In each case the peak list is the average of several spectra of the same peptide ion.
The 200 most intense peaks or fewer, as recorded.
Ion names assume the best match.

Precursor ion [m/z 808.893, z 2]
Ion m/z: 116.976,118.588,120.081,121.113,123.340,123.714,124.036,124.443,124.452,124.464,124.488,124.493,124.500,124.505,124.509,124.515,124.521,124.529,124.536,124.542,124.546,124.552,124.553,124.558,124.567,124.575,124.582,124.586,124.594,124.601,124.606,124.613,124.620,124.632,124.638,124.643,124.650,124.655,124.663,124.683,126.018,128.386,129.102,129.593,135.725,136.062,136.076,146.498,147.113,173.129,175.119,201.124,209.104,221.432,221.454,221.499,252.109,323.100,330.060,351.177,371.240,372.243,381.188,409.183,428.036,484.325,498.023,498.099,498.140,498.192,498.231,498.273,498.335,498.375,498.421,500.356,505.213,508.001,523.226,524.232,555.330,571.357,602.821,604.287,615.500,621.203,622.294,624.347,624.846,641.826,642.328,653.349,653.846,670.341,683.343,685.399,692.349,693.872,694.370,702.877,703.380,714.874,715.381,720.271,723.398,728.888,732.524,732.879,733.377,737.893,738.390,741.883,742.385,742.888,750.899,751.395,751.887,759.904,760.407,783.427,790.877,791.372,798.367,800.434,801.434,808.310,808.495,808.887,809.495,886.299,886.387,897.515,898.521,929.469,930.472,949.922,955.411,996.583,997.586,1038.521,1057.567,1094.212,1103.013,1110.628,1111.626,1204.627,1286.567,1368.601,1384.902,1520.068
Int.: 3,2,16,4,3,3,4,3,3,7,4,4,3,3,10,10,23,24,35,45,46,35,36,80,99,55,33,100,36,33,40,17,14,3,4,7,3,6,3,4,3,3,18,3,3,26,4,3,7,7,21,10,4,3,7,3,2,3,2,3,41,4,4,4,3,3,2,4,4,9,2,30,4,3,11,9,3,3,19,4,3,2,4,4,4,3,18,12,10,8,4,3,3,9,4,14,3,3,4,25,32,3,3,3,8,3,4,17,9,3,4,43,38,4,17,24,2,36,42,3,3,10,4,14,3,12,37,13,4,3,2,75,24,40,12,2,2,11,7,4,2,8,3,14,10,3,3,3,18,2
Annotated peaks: 175.12 -> y1; 500.36 -> y4; 897.52 -> y8; 996.58 -> y9; 1110.63 -> y10; 624.35 -> y11++; 621.20 -> b5; 720.27 -> b6; 409.18 -> b4-H3PO4; 523.23 -> b5-H3PO4; 622.29 -> b6-H3PO4; 759.90 -> precursor-H3PO4++; 808.89 -> precursor++; 524.23 -> b5-H3PO4 isotope; 624.85 -> y11++ isotope; 760.41 -> precursor-H3PO4++ isotope; 898.52 -> y8 isotope; 997.59 -> y9 isotope; 1111.63 -> y10 isotope
Best hit: S[+79.9663]TTHNVPQGDLVLR
Match confidence: 75%
Other candidates: STT[+79.9663]HNVPQGDLVLR, 10%
From protein: Acyl-CoA thioester hydrolase YciA (yciA, P0A8Z0) | Protein positions: 2-15 | Protein's organism: Escherichia coli

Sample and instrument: This sample is of Escherichia coli origin. The fragments were produced by HCD.